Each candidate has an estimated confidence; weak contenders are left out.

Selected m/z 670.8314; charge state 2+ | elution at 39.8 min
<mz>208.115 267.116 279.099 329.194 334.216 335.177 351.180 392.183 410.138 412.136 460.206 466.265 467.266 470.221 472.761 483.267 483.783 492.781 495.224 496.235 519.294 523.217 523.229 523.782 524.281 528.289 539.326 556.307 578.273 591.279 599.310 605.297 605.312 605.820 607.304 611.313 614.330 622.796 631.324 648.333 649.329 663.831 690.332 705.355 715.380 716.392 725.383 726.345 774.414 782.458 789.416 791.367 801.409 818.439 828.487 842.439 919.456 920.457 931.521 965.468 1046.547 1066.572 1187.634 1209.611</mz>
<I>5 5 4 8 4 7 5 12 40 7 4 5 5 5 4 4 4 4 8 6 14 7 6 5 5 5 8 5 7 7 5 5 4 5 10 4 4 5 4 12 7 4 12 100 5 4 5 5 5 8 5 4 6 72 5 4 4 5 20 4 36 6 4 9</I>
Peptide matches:
1. MYDLIGETDRK: moderate, 70%
2. MYDLLGETDRK: very weak, 30%
The sequence fits with Ile and with Leu.
Neutral mass: 1339.648 Da
Marked peaks (first sequence):
267.116 → a2
279.099 → internal-YD
392.183 → internal-YDL
410.138 → b3
466.265 → y8++
519.294 → y4
523.217 → b4
523.782 → y9++
524.281 → y9++ M+1
605.312 → y10++
648.333 → y5
705.355 → y6
801.409 → y7-NH3
818.439 → y7
931.521 → y8
1046.547 → y9
1209.611 → y10

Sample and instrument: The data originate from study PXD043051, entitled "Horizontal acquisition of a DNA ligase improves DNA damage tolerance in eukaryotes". Species of origin: Adineta vaga. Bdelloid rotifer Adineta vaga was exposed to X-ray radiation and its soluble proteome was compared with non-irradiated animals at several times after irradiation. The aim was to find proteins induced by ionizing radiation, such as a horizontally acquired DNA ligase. Proteins were digested with trypsin. The instrument in this experiment was timsTOF Pro.